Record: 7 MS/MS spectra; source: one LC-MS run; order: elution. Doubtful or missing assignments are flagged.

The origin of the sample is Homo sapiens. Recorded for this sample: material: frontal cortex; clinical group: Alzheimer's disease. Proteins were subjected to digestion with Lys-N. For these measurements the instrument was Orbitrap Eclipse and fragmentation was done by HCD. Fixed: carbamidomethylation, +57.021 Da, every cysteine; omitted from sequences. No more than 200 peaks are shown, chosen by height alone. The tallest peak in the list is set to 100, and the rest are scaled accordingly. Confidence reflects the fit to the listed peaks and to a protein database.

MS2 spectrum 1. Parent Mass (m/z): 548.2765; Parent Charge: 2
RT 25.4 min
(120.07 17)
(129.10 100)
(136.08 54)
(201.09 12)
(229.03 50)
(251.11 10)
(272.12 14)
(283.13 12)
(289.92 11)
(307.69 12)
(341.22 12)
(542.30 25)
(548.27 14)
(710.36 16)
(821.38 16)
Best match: KYLHPSSYT 90%
Chemical formula: C51H74N12O15 | Precursor mass error: -1.1 ppm
Explained peaks: 120.07 (y_1), 136.08 (imm(Y)), 283.13 (y_2), 542.30 (b_4)

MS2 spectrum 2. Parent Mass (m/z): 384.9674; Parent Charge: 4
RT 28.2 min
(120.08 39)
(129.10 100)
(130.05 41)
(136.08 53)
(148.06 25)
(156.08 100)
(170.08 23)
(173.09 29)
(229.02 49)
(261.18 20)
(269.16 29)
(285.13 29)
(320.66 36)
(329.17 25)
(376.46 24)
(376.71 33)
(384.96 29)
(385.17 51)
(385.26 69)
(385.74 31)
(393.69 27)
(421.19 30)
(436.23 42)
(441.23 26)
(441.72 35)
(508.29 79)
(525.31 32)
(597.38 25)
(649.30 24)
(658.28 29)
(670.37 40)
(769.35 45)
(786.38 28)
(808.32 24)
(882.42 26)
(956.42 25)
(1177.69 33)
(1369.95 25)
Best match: KQREDELIQKIH 90%
Chemical formula: C66H113N21O21 | Precursor mass error: -1.0 ppm
Explained peaks: 120.08 (b_2-H2O++), 156.08 (y_1), 269.16 (y_2), 320.66 (b_5-NH3++), 329.17 (b_5++), 393.69 (b_6++), 441.23 (b_7-H2O++), 441.72 (b_7-NH3++), 508.29 (y_4-NH3), 525.31 (y_4), 769.35 (b_6-NH3), 786.38 (b_6)

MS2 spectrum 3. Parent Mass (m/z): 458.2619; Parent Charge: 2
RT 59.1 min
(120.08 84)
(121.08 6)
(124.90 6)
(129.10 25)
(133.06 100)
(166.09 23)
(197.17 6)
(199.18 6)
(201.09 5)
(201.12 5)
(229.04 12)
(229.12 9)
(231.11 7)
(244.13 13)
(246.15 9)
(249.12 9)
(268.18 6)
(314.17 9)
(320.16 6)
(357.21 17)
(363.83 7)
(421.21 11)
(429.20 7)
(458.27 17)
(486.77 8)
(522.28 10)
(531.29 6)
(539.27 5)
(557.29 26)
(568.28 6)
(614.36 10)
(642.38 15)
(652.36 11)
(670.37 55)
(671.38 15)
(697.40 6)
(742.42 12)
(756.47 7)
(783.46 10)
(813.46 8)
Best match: KDLAELIN 45% or KDLEALLN 45%
Another sequence also explains some of the peaks.
Explained peaks (first sequence): 133.06 (y_1), 201.09 (int AE), 229.12 (y_2-NH3), 244.13 (b_2), 246.15 (y_2), 314.17 (int LAE), 357.21 (b_3), 429.20 (int DLAE), 458.27 (prec++), 557.29 (b_5), 652.36 (b_6-H2O), 670.37 (b_6), 783.46 (b_7)

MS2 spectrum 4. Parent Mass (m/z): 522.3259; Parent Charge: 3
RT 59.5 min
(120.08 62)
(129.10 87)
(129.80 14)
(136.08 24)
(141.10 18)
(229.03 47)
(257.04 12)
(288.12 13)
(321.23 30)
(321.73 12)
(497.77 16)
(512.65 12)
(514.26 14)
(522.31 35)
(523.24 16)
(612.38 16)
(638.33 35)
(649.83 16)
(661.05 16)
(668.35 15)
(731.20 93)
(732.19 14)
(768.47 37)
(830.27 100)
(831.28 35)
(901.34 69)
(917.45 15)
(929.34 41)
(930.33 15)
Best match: KRGTLIQGVLRINP 60%
Explained peaks: 612.38 (y_5), 768.47 (y_7)

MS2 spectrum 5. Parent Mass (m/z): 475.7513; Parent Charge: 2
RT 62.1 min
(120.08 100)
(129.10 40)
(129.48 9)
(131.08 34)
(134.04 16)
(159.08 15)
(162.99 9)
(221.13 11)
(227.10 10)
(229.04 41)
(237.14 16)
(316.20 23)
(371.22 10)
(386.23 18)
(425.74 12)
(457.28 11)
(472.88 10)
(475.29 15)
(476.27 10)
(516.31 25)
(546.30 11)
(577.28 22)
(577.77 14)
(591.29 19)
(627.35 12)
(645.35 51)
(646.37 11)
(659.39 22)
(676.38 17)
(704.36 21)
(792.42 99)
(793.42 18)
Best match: unidentified

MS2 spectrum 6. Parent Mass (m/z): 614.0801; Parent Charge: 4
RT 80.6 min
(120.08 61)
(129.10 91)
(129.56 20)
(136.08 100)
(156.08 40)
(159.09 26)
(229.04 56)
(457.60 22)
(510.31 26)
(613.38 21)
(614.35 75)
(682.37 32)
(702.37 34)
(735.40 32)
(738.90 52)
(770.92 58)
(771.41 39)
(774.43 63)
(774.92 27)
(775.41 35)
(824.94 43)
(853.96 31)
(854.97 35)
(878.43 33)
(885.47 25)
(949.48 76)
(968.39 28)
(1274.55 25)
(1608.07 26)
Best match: no peptide assigned

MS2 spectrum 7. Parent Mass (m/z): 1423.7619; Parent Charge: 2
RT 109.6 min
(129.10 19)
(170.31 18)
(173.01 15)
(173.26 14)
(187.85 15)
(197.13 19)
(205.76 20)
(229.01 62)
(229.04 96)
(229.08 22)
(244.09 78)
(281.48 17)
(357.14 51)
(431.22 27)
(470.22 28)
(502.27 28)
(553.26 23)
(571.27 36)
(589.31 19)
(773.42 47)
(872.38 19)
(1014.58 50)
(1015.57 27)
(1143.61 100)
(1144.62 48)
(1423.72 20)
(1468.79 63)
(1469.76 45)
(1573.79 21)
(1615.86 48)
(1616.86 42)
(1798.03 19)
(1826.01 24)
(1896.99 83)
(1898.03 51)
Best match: no confident match